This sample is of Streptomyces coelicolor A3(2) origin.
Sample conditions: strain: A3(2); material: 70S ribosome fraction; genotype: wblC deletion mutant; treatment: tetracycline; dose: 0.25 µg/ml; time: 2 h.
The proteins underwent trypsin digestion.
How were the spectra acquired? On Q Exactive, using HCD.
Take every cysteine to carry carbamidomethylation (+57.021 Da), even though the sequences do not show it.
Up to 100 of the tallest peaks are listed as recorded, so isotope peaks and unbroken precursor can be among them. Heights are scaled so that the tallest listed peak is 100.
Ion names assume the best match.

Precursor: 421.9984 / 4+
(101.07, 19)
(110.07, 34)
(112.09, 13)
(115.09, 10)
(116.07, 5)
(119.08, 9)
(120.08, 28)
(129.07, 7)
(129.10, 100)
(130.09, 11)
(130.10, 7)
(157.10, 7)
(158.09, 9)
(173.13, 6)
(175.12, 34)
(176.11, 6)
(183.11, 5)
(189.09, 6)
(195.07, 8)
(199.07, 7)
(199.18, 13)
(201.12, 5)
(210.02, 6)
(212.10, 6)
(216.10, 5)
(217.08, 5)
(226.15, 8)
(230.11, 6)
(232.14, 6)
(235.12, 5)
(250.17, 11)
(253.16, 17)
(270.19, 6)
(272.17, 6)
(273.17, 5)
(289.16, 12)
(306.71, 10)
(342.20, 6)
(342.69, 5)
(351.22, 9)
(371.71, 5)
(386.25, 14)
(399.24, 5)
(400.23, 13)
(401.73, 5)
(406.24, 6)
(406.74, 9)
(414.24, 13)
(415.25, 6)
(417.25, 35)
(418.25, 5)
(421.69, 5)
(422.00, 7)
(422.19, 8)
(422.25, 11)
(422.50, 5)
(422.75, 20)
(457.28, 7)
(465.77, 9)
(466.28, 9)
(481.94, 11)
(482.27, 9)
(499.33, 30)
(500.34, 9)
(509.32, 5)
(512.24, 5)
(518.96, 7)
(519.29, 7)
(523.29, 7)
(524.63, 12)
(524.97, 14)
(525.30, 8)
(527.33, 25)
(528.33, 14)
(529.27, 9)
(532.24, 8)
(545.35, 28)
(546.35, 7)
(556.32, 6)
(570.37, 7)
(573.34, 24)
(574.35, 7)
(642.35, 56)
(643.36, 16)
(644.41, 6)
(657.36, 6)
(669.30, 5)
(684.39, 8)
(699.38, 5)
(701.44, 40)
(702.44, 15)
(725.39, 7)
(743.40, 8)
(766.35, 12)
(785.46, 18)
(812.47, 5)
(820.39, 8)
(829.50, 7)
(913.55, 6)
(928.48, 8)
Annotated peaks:
ion	m/z
y3 +NRK	417.25
y4 +K	545.35
y5 +V	644.41
y6 +G	701.44
y6^2	351.22
y7 +Q	829.50
y8^2 +T	465.77
y9^2 +D	523.29
y14^3	524.63
b5	527.33
y1-H2O	129.10
y1-NH3	130.09
y3-NH3	400.23
y7-NH3	812.47
y7-NH3^2	406.74
b5-H2O	509.32
a2	199.18
a5	499.33
precursor^4	422.00
int. IRGS	414.24
imm. Q	101.07
imm. R-NH3	112.09
y1-H2O isotope	130.10
int. IRGS isotope	415.25
y3 isotope	418.25
precursor^4 isotope	422.25
precursor^4 2nd isotope	422.50
y8^2 isotope	466.28
a5 isotope	500.34
y14^3 isotope	524.97
y14^3 2nd isotope	525.30
y4 isotope	546.35
y6 isotope	702.44
Plausible peptides:
* IIRGSLDTQGVKNRK, 98%
Mods: none | Calculated mass: 1683.9744 Da | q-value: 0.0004 | Taxon: Streptomyces coelicolor | Neutral mass: 1683.964 Da